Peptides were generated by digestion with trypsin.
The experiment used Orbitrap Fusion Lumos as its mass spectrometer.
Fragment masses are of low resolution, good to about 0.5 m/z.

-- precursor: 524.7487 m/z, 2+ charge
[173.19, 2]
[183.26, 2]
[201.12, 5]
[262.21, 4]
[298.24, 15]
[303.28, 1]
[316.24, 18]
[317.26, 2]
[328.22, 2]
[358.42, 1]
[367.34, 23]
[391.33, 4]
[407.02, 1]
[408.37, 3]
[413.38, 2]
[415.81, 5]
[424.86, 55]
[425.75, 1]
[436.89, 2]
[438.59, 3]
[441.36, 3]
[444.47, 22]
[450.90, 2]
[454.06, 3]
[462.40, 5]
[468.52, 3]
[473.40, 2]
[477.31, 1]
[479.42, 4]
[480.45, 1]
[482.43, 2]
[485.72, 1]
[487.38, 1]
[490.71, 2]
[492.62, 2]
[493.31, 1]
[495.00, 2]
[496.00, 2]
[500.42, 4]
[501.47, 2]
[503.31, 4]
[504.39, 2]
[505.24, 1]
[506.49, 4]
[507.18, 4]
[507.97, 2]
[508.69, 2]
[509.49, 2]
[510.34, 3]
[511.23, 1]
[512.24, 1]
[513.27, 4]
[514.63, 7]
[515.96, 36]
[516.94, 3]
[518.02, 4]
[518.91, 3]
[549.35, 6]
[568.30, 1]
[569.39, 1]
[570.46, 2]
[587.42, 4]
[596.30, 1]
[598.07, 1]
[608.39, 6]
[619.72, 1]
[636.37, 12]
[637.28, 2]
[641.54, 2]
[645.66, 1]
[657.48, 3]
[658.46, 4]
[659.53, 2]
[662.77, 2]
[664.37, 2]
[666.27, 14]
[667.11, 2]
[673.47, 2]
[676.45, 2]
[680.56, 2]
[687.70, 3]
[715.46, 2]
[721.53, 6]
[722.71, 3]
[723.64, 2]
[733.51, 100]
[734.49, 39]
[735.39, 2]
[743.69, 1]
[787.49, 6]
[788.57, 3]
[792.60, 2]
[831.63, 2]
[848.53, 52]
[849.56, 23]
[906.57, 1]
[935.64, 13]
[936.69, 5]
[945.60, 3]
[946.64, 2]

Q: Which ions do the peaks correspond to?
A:
- a2, 173.19
- y2, 262.21
- b3-H2O, 298.24
- b3, 316.24
- y7(2+), 367.34
- y3, 391.33
- y8(2+), 424.86
- y4-H2O, 444.47
- y4, 462.40
- b5, 500.42
- precursor-H2O(2+), 515.96
- y5, 549.35
- b6, 587.42
- y6, 636.37
- y6+i, 637.28
- b7, 658.46
- b7+i, 659.53
- y7, 733.51
- y7+i, 734.49
- b8, 787.49
- b8+i, 788.57
- y8, 848.53
- y8+i, 849.56
- y9, 935.64
- y9+i, 936.69

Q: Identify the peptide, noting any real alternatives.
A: LSDPSSAESR - high, 99%